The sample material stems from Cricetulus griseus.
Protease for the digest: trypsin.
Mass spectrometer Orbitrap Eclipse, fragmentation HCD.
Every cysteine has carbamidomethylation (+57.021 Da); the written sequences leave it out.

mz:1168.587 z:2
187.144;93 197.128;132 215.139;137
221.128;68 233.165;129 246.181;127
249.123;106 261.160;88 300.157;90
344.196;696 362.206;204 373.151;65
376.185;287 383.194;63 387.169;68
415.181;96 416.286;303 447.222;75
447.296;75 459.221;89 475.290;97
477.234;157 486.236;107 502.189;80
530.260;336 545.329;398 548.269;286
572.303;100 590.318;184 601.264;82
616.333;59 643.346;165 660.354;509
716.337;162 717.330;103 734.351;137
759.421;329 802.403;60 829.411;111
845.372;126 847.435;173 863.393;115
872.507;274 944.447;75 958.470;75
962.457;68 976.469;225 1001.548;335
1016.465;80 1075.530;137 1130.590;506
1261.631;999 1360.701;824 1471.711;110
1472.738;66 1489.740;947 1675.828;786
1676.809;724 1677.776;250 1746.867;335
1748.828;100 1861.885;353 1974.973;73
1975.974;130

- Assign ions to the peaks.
  y2 246.181
y4 416.286
y5 545.329
y6 660.354
y7 759.421
y8 872.507
y9 1001.548
y10 1130.590
y11 1261.631
y12 1360.701
y13 1489.740
y14 1675.828
y15 1746.867
y16 1861.885
y17 1974.973
b2 215.139
b3 362.206
b4 475.290
b5 590.318
b7 847.435
b8 976.469
b14 1676.809
b2-18 197.128
b3-18 344.196
b5-18 572.303
b6-18 643.346
b8-18 958.470
a2 187.144
a4 447.296
internal TF-28 221.128
internal FL-28 233.165
internal TF 249.123
internal FL 261.160
internal LDA 300.157
internal DAW 373.151
internal FLD 376.185
internal AWE 387.169
internal DEGL 415.181
internal FLDA 447.222
internal TFLD 477.234
internal LDAW 486.236
internal DAWE 502.189
y17 M+1 1975.974

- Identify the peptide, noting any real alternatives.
  1) ITFLDAWEVMEELVDEGLVK [99%]

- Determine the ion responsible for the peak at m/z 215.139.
  The signal at m/z 215.139 corresponds to b2, namely the first 2 residues (IT), charge 1+.

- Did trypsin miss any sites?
  Missed cleavages: none.

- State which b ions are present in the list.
  b2, b3, b4, b5, b7, b8 and b14.